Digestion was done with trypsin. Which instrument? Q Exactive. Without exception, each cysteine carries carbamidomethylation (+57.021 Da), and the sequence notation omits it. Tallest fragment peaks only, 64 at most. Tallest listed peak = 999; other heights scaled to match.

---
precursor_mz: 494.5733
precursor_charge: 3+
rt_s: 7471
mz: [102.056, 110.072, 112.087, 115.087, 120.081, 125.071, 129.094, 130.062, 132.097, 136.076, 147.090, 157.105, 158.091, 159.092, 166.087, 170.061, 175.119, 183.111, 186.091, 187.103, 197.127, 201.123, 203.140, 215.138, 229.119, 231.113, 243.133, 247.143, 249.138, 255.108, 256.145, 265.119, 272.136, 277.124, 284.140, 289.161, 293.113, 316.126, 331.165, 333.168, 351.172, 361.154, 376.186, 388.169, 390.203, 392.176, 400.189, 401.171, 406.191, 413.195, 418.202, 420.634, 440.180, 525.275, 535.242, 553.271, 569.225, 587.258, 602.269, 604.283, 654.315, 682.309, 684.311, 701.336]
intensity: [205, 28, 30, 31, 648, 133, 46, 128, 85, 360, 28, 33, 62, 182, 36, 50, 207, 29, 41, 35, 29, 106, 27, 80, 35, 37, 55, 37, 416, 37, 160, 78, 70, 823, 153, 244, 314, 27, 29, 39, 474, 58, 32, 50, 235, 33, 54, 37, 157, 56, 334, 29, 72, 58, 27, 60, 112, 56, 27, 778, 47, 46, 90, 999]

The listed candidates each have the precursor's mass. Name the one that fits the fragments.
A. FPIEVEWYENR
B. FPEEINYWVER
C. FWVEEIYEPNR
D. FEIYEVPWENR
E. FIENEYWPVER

D, FEIYEVPWENR.

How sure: very strong, 99%
Ion assignments: y1 +R 175.119, y2 +N 289.161, y3 +E 418.202, y4 +W 604.283, y5 +P 701.336, y5^2 351.172, b3 +FEI 390.203, b4 +Y 553.271, b5 +E 682.309, y1-NH3 158.091, y2-NH3 272.136, y3-H2O 400.189, y4-NH3 587.258, y5-NH3 684.311, a5 654.315, int(VP) 197.127, int(EV-CO) 201.123, int(EI-CO) 215.138, int(EV) 229.119, int(EI) 243.133, int(PW-CO) 256.145, int(YE-CO) 265.119, int(PW) 284.140, int(YE) 293.113, int(WE) 316.126, int(EIYE) 535.242, immonium E 102.056, immonium R-NH3 112.087, immonium F 120.081, immonium Y 136.076, immonium W 159.092